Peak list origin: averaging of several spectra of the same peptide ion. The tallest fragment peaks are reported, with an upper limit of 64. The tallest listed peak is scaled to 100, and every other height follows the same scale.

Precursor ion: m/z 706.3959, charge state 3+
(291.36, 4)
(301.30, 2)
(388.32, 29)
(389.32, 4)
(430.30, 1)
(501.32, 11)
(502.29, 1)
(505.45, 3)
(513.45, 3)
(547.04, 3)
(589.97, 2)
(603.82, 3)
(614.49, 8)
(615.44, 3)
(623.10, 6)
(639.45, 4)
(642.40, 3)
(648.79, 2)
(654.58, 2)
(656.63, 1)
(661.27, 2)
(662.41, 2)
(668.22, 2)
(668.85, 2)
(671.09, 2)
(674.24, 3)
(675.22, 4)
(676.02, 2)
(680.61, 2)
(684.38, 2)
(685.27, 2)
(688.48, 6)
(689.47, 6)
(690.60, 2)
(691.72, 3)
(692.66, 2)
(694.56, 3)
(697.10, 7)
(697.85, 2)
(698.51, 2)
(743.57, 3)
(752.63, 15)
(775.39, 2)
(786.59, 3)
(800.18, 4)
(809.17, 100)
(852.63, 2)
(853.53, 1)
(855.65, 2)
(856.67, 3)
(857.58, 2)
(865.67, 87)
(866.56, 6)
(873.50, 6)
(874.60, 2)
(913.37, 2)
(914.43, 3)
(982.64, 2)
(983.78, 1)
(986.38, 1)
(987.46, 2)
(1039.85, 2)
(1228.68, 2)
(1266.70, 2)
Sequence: [+144.1021]-GVLVESGSPEEFQLLPK[+144.1021]
Certainty: 99%
Other contenders: -
PTMs: an iTRAQ 4-plex tag on the N-terminus and an iTRAQ 4-plex tag on K17; Formula: C91[13C]6H157N21[15N]2O29; Monoisotopic mass: 2116.1660 Da; Bonds covered: 10 of 16; Source protein: Monodehydroascorbate reductase, chloroplastic/mitochondrial (MDAR5, P92947); Organism: Arabidopsis thaliana; Residues the ladder does not order: G1-V4, S6-G7, P9-E11
Peaks accounted for: b14(2+) = 809.17 | b15(2+) = 865.67 | y2 = 388.32 | b13(2+) = 752.63 | y3 = 501.32 | y4 = 614.49 | b8 = 873.50 | b12(2+) = 688.48 | y9(2+) = 623.10 | y2+i = 389.32 | y1 = 291.36 | b7 = 786.59 | b15-18(2+) = 856.67 | b5 = 642.40 | b4 = 513.45 | b13-18(2+) = 743.57 | y4+i = 615.44 | b8+i = 874.60 | b11 = 1228.68 | y3+i = 502.29

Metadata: The material is from Arabidopsis thaliana. Fragmentation = CID. Fragment m/z values are accurate only to about 0.5.